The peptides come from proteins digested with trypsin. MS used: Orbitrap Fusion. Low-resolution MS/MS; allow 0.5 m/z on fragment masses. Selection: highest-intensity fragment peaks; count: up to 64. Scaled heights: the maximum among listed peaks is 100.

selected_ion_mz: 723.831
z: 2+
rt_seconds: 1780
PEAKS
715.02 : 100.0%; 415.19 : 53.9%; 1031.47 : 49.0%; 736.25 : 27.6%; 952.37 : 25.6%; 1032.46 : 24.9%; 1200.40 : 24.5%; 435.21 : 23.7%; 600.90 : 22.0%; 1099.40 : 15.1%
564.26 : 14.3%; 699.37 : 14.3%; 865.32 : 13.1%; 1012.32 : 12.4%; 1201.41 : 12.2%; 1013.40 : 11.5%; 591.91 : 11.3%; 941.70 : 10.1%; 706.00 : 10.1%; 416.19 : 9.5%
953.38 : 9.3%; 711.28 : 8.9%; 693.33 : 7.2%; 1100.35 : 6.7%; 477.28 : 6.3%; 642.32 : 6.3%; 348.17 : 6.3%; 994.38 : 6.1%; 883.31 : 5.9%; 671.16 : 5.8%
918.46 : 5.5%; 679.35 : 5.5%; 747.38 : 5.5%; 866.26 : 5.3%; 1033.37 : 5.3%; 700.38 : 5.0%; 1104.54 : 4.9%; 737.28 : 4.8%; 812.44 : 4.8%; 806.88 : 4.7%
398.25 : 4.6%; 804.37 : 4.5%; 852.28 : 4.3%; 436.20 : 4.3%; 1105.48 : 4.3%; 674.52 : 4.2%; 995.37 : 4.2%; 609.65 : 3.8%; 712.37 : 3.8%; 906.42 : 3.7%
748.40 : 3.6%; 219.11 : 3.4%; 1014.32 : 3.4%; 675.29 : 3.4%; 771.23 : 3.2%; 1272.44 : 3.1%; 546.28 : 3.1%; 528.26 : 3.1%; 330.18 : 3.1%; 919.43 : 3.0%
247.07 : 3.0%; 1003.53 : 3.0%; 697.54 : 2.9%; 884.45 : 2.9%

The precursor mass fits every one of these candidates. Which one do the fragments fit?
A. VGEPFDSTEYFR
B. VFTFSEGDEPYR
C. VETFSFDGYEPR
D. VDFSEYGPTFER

VFTFSEGDEPYR, choice B. How many b and y ions match? 3 for A, 16 for B, 9 for C and 4 for D.

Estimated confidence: high, 99%
Labelled peaks: 715.02 -> parent-H2O++; 736.25 -> y6; 952.37 -> y8; 1200.40 -> y10; 435.21 -> y3; 600.90 -> y10++; 1099.40 -> y9; 564.26 -> y4 or b5-H2O; 865.32 -> y7; 1012.32 -> b9; 1201.41 -> y10 M+1; 591.91 -> y10-H2O++; 953.38 -> y8 M+1; 711.28 -> b6; 693.33 -> b6-H2O; 1100.35 -> y9 M+1; 477.28 -> b4-H2O; 348.17 -> b3; 994.38 -> b9-H2O; 883.31 -> b8; 679.35 -> y5; 866.26 -> y7 M+1; 737.28 -> y6 M+1; 436.20 -> y3 M+1; 995.37 -> b9-H2O M+1; 712.37 -> b6 M+1; 219.11 -> a2; 1272.44 -> b11; 546.28 -> y4-H2O; 330.18 -> b3-H2O; 247.07 -> b2; 884.45 -> b8 M+1